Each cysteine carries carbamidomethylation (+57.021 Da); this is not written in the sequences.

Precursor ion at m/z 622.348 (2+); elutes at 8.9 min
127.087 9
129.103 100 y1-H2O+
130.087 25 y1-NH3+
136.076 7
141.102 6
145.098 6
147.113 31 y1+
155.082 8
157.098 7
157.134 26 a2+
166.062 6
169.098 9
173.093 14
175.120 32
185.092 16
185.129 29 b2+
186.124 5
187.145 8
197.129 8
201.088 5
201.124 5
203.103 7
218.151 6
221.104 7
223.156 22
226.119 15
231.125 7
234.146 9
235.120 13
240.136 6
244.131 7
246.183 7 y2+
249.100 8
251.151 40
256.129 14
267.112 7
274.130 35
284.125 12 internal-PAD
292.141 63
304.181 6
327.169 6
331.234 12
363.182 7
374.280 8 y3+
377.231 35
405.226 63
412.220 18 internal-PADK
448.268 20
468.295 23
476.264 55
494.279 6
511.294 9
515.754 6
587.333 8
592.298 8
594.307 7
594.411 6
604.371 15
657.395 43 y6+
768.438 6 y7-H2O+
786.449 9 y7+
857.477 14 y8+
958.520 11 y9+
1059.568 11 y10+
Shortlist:
1. IATTAEPADKVK - 0.99
PTMs: none | Molecular formula: C54H94N14O19 | Calculated monoisotopic mass: 1242.6820 Da | Intensity explained: 33% | Bonds covered: 8 of 11 | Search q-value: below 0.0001 | From protein: Dystonin (DST, Q03001) | Residues: 5459-5470 | Order taken from the database: I1-A2, P7-D9

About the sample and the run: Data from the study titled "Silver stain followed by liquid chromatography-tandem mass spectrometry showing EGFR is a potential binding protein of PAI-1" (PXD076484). The sample originates from Homo sapiens. Conditions of this sample: strain: Panc-1; material: pancreatic ductal adenocarcinoma cells; treatment: pull-down with bait Flag-PAI-1; extract: anti-Flag immunoprecipitate. Proteolysis: trypsin. MS/MS on Q Exactive Plus, fragmentation by HCD.